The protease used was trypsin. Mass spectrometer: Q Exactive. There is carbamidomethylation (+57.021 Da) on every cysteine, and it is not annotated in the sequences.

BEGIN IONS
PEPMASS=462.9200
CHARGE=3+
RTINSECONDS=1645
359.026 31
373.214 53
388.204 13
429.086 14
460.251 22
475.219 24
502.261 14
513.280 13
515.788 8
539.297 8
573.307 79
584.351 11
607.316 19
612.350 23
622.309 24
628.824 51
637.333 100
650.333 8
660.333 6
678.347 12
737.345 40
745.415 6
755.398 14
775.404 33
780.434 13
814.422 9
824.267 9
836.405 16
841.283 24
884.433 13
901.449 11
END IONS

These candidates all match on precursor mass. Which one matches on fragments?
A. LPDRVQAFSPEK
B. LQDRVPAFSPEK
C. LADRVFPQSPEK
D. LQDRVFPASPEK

Choice B (LQDRVPAFSPEK).

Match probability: 0.99
Matched peaks:
373.21	y3
388.20	y7²⁺
513.28	b4
515.79	y9²⁺
573.31	y10²⁺
584.35	a5
607.32	y5
612.35	b5
628.82	y11-NH3²⁺
637.33	y11²⁺
660.33	y6-H2O
678.35	y6
775.40	y7
780.43	b7